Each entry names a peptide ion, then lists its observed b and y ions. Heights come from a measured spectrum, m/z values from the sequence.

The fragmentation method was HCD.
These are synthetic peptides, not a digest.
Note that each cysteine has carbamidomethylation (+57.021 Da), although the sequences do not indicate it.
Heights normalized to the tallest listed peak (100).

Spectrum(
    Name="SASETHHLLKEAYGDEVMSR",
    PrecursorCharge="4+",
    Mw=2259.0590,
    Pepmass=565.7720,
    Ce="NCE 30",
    peaks=[(159.076, 36, "b2"), (175.119, 7, "y1"), (197.099, 1, "y3^2"), (246.108, 1, "b3"), (246.634, 4, "y4^2"), (262.151, 19, "y2"), (375.662, 1, "b7^2"), (393.191, 71, "y3"), (478.711, 5, "y8^2"), (492.260, 45, "y4"), (547.262, 6, "b15^3"), (549.943, 6, "y14^3"), (590.276, 3, "b16^3"), (595.630, 6, "y15^3"), (617.315, 14, "b11^2"), (621.302, 23, "y5"), (623.299, 1, "b17^3"), (629.312, 9, "y16^3"), (642.798, 10, "y11^2"), (652.833, 5, "b12^2"), (672.327, 6, "y17^3"), (695.990, 8, "b19^3"), (699.340, 16, "y12^2"), (701.337, 100, "y18^3"), (725.016, 10, "y19^3"), (734.365, 5, "b13^2"), (736.329, 13, "y6"), (750.317, 7, "b7"), (755.882, 10, "y13^2"), (762.876, 2, "b14^2"), (793.351, 43, "y7"), (820.389, 15, "b15^2"), (824.412, 16, "y14^2"), (863.401, 2, "b8"), (884.910, 22, "b16^2"), (892.941, 2, "y15^2"), (943.465, 2, "y16^2"), (956.414, 20, "y8"), (976.485, 6, "b9"), (1027.451, 12, "y9"), (1156.494, 9, "y10")]
)

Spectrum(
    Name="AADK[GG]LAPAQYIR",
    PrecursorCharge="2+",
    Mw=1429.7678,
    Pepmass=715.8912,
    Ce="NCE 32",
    peaks=[(143.081, 2, "b2"), (175.119, 6, "y1"), (258.108, 2, "b3"), (288.203, 2, "y2"), (451.266, 4, "y3"), (500.246, 9, "b4"), (579.325, 3, "y4"), (587.341, 3, "y9^2"), (613.330, 9, "b5"), (644.854, 1, "y10^2"), (650.362, 3, "y5"), (684.367, 8, "b6"), (747.415, 100, "y6"), (818.452, 80, "y7"), (931.536, 47, "y8"), (1173.674, 2, "y9"), (1288.701, 2, "y10")]
)

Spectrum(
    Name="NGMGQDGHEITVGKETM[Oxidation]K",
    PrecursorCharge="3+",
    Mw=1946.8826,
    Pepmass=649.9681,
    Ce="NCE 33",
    peaks=[(147.113, 44, "y1"), (172.072, 100, "b2"), (294.148, 24, "y2"), (303.112, 48, "b3"), (360.134, 6, "b4"), (395.196, 24, "y3"), (404.715, 8, "y7^2"), (455.239, 8, "y8^2"), (524.238, 24, "y4"), (673.343, 16, "y12^2"), (709.355, 62, "y6"), (730.856, 24, "y13^2"), (777.354, 8, "b15^2"), (808.423, 22, "y7"), (823.396, 90, "y15^2"), (888.916, 16, "y16^2"), (909.471, 28, "y8"), (917.427, 16, "y17^2"), (1022.555, 18, "y9"), (1151.598, 8, "y10")]
)